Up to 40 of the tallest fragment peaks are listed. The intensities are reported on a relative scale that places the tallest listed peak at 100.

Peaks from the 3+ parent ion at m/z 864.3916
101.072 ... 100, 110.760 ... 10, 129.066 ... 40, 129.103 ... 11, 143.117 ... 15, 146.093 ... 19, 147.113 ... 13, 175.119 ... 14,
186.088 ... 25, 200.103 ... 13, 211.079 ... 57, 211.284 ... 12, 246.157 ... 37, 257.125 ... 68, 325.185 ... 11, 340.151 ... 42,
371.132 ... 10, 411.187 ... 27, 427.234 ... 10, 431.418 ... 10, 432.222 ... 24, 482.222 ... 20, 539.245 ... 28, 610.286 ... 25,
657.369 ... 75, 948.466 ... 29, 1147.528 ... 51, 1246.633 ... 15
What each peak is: 175.119 -> y1+ +R | 246.157 -> y2+ +A | 432.222 -> y4+ +GE | 657.369 -> y6+ +PK | 129.066 -> b2+ +AG | 257.125 -> b3+ +Q | 427.234 -> b5+ +LG | 101.072 -> a2+ | 186.088 -> int(GQ)
Shortlist:
1) AGQLGLNVAC[Carbamidomethyl]C[Carbamidomethyl]EGNPYDDPKGEAR: highly likely
Formula: C106H167N33O39S2; Monoisotopic mass: 2590.1540 Da; Mass error: -0.4 ppm; Protein match: Dihydrolipoyl dehydrogenase (odhL, P52992); Position in protein: 23-46; Taxon: Cupriavidus necator; Precursor neutral mass: 2590.153 Da

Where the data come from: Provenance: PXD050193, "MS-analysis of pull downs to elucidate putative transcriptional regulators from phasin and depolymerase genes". Derived from Cupriavidus necator H16. Recorded for this sample: strain: Re2058/pCB113 (derived from H16); material: promoter pull-down eluate from crude protein extract; medium: mineral salts medium with canola oil and urea; treatment: promoter DNA pull-down. Peptides were generated by digestion with trypsin. MS/MS acquired on Q Exactive HF. Processing: isotope clusters collapsed and converted to charge 1; other peaks left as measured.